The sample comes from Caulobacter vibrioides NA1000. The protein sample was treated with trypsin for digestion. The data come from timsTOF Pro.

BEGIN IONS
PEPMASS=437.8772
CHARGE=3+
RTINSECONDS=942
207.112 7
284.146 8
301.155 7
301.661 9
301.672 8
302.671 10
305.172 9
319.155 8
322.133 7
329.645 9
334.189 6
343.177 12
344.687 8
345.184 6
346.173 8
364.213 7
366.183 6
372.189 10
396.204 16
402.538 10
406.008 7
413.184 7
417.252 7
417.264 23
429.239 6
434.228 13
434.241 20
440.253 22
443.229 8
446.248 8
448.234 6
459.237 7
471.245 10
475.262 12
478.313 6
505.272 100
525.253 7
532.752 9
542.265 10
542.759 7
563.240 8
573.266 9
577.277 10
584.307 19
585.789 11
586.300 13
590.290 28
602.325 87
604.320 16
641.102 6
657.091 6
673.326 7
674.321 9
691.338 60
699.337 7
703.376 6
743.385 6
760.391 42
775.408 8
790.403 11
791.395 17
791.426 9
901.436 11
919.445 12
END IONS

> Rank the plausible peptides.
ASAYEVTDKGDR - 99%

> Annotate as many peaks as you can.
346.173 is y6^2; 475.262 is y4; 532.752 is y9-H2O^2; 573.266 is y5-NH3; 577.277 is y10^2; 590.290 is y5; 673.326 is y6-H2O; 691.338 is y6; 790.403 is y7; 901.436 is y8-H2O; 919.445 is y8
Probable co-eluting peptide: LGTPAGTTR/2 at m/z 437.24, with 440.253 is b5; 505.272 is y5; 602.325 is y6; 703.376 is y7; 760.391 is y8